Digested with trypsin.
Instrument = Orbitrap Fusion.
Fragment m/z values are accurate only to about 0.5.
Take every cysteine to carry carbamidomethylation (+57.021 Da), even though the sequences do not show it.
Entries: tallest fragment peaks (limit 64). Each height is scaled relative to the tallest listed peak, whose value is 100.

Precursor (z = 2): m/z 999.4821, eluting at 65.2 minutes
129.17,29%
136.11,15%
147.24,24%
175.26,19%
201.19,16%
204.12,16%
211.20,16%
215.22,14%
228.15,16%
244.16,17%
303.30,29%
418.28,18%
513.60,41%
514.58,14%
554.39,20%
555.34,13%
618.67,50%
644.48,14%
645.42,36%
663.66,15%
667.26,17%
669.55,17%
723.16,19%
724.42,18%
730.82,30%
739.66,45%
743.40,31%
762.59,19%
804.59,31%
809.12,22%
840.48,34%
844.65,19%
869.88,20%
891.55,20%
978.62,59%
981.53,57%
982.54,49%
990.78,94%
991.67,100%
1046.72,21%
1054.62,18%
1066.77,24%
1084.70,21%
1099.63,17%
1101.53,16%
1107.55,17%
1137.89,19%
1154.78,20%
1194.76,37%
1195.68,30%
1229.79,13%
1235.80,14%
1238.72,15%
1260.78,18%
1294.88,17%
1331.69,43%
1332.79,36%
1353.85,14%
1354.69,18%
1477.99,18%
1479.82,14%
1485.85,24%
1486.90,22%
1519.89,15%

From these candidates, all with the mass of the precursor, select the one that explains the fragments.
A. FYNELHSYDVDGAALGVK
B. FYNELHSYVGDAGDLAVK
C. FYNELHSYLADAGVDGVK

C
Matched b and y ions stand at 13 for A, 12 for B and 16 for C.

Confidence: secure
Interpreted peaks: 990.78 is prec-H2O 2+ | 1331.69 is y13 | 1194.76 is y12 | 645.42 is y7 | 1332.79 is y13 isotope | 804.59 is b6 | 1195.68 is y12 isotope | 303.30 is y3 | 129.17 is y1-H2O | 147.24 is y1 | 554.39 is b4 or y11 2+ | 891.55 is b7 | 844.65 is y16 2+ | 723.16 is y14 2+ | 1054.62 is b8 | 418.28 is y4 | 1107.55 is y11 | 667.26 is b5 | 136.11 is imm. Y | 1238.72 is b10 | 1353.85 is b11